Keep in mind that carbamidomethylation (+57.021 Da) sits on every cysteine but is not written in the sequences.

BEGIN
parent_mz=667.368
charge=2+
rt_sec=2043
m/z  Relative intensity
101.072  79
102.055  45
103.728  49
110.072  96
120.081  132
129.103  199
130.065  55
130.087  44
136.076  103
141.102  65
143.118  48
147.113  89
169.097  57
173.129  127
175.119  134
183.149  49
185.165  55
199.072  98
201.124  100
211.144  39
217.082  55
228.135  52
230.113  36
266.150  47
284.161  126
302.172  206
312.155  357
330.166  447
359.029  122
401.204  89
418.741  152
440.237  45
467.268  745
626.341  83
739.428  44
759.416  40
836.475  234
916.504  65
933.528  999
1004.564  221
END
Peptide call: (ac)-SSIAPPLSVAGHR
Confidence: confident
PTMs: acetylation on the N-terminus | Explained intensity: 80% | Protein: T-complex protein 1 subunit alpha (tcp1-alpha, V5RFY2) | Position in protein: 2-14 | Residues whose order the peaks leave open: S1-S2, S8-V9, A10-H12
Annotated peaks:
a1	102.055
immonium H	110.072
internal AP-CO	141.102
internal AP	169.097
internal SI-CO	173.129
y1	175.119
internal PL-CO	183.149
b2-H2O	199.072
internal SI	201.124
internal PL	211.144
b2	217.082
internal VAG	228.135
internal APP	266.150
a3	302.172
b3-H2O	312.155
b3	330.166
b4	401.204
y8++	418.741
y4	440.237
y9++	467.268
y6	626.341
y7	739.428
y8	836.475
y9-NH3	916.504
y9	933.528
y10	1004.564

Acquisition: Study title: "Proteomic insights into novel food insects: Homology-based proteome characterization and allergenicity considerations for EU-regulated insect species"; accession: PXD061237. Conditions of this sample: material: dried whole insect powder. Proteins were digested with trypsin. Instrument used: Q Exactive HF.